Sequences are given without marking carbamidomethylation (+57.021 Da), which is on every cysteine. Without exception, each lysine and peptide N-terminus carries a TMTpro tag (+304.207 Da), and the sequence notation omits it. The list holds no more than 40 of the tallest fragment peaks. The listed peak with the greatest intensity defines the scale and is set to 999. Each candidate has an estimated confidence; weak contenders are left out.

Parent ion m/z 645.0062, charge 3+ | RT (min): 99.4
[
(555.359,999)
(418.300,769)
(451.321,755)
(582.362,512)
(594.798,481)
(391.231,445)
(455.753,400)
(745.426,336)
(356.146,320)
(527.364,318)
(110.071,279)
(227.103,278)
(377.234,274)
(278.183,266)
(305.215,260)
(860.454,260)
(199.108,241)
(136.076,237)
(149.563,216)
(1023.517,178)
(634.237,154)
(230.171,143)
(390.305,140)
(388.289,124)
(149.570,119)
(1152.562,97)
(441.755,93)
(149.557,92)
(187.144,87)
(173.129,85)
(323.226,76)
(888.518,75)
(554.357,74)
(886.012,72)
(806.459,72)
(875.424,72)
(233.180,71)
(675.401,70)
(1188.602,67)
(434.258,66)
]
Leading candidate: LHPEEYDYMK (prob. 0.99)
Calculated monoisotopic mass: 1931.9948 Da
Mass error: +1.0 ppm
Cleavages seen: 8 of 9
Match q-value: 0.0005
Source protein: Calumenin (Calu, O35887)
Species: Mus musculus
Peptide ends: one end was not made by the enzyme
Residues whose order the peaks leave open: P3-E4
Peak assignments:
y1 +K	451.321
y2 +M	582.362
y3 +Y	745.426
y4 +D	860.454
y5 +Y	1023.517
y6 +E	1152.562
b1 +L	418.300
b2 +H	555.359
b2^2	278.183
b4^2 +PE	391.231
b5^2 +E	455.753
b7^2 +YD	594.798
a1	390.305
a2	527.364
int PE-CO	199.108
int PE	227.103
int PEE	356.146
int PEEYD	634.237
H immonium	110.071
Y immonium	136.076
tag ion	305.215

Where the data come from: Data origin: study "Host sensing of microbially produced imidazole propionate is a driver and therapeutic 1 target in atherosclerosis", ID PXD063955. Source organism: Mus musculus. Protein digestion was performed with trypsin. Mass spectrometer Orbitrap Fusion, fragmentation HCD.